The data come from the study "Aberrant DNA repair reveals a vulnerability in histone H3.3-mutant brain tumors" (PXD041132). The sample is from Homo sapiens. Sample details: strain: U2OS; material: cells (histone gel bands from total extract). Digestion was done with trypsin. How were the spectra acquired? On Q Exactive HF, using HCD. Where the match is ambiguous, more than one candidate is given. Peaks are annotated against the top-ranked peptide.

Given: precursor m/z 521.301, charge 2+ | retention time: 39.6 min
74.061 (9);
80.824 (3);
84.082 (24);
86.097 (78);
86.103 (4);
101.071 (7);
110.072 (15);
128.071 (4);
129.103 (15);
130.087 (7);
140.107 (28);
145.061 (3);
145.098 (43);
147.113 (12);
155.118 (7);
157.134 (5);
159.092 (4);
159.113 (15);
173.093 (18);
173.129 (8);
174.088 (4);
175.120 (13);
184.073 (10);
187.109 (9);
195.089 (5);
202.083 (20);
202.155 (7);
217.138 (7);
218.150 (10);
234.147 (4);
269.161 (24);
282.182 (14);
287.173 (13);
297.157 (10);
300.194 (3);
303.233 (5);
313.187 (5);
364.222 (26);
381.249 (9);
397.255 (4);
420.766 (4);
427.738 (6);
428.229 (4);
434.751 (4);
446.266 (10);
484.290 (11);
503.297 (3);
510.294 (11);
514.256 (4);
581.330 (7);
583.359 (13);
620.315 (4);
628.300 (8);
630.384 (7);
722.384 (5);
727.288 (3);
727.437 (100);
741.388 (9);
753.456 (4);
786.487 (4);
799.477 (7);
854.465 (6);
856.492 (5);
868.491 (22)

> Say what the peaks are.
147.113 y1, 218.150 y2, 446.266 y4, 630.384 y5, 727.437 y6, 364.222 y6 2+, 420.766 y7 2+, 202.083 b3, 129.103 y1-H2O, 130.087 y1-NH3, 184.073 b3-H2O, 297.157 b4-H2O, 174.088 a3, 381.249 int. PK[+56.0262]V, 510.294 int. PK[+56.0262]VE, 581.330 int. PK[+56.0262]VEA, 84.082 immonium K-NH3, 86.097 immonium L/I

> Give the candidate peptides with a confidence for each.
GGSLPK[+56.0262]VEAK (prob. 90%)

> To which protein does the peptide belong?
Nucleophosmin (NPM1, P06748), residues 258 to 267.

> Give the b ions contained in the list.
b3.